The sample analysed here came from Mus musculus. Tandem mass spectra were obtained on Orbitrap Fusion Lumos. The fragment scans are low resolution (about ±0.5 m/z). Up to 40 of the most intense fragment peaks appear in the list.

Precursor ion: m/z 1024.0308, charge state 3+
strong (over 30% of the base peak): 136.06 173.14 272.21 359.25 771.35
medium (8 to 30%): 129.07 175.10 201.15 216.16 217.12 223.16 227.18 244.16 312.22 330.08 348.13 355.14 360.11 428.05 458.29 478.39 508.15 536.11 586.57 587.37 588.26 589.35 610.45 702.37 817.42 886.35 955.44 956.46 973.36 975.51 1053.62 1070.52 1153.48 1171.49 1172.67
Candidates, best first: not identified
Observed mass: 3069.071 Da